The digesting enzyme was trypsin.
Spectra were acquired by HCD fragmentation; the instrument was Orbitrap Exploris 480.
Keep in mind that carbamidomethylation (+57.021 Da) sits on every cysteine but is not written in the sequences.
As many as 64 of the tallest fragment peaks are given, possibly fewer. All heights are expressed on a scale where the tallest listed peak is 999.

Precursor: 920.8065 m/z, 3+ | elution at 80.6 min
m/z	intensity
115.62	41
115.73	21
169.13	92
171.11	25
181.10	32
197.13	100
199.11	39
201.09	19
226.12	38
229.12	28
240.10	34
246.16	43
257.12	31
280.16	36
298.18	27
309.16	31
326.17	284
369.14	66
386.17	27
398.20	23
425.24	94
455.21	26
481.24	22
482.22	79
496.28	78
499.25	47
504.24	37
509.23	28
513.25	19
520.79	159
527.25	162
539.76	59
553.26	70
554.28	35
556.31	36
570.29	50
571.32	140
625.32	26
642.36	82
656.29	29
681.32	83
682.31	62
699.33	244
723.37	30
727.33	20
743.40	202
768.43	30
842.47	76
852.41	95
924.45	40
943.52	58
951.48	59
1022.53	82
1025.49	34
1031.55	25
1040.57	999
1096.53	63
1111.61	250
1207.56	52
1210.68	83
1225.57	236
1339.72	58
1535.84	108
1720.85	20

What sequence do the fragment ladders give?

The precursor ion (m/z 920.8065, charge 3+) has a neutral mass of 2759.398 Da.

y ladder, starting at 19.018 for water plus a proton, read from the C-terminus:
y2 246.16: +227.14 = perhaps A + R, or L/I + N, or Q + V (order unknown)
y 571.32: +325.16 = a stretch that the mass alone does not identify
y 642.36: +71.04 = A
y 743.40: +101.04 = T
y 842.47: +99.07 = V
y 943.52: +101.05 = T
y 1040.57: +97.05 = P
y 1111.61: +71.04 = A
y 1210.68: +99.07 = V
y 1339.72: +129.04 = E
y 1535.84: +196.12 = perhaps P + V (order unknown)
End of the y ladder to MH+: 1224.56 = a stretch that the mass alone does not identify

Here is the b series, read from the N-terminus and starting from a proton (1.007):
b2 257.12: +256.11 = a gap consistent with Q + Q
b3 386.17: +129.05 = E
b4 499.25: +113.08 = L/I
b5 570.29: +71.04 = A
b6 699.33: +129.04 = E
b8 924.45: +225.12 = perhaps P + Q (order unknown)
b9 1025.49: +101.04 = T
b10 1096.53: +71.04 = A
b11 1225.57: +129.04 = E
b 1720.85: +495.28 = a stretch that the mass alone does not identify

Putting the steps together: [256.11]ELAE[225.12]TAE[196.12]EVAPTVTA[325.16][227.14]. This is not a full sequence. Any L could be I.

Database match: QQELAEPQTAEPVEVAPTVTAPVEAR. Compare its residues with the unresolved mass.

The gap of 256.11 is QQ, calculated 256.117.
The gap of 225.12 is PQ, calculated 225.111.
The gap of 196.12 is PV, calculated 196.121.
The gap of 325.16 is PVE, calculated 325.164.
The gap of 227.14 is AR, calculated 227.138.
Peptide mass: 2759.398 Da (calculated).

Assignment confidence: 99%
Fragment assignments: {"169.13": "int. PV-CO", "171.11": "int. VA", "181.10": "int. PT-H2O", "197.13": "int. PV", "199.11": "int. PT", "201.09": "int. AE", "226.12": "int. PQ", "229.12": "int. VE", "240.10": "b2-NH3+", "246.16": "y2+", "257.12": "b2+", "280.16": "int. PTV-H2O", "298.18": "int. PTV", "326.17": "int. EPV", "369.14": "b3-NH3+", "386.17": "b3+", "425.24": "int. PVEV", "455.21": "int. EPVE", "481.24": "b4-H2O+", "482.22": "b4-NH3+", "496.28": "int. PVEVA", "499.25": "b4+", "520.79": "y10++", "527.25": "int. PQTAE", "553.26": "b5-NH3+", "556.31": "y11++", "570.29": "b5+", "571.32": "y5+", "642.36": "y6+", "681.32": "b6-H2O+", "682.31": "b6-NH3+", "699.33": "b6+", "743.40": "y7+", "768.43": "y15++", "842.47": "y8+", "924.45": "b8+", "943.52": "y9+", "1022.53": "y20-H2O++", "1025.49": "b9+", "1031.55": "y20++", "1040.57": "y10+", "1096.53": "b10+", "1111.61": "y11+", "1207.56": "b11-H2O+", "1210.68": "y12+", "1225.57": "b11+", "1339.72": "y13+", "1535.84": "y15+", "1720.85": "b16+"}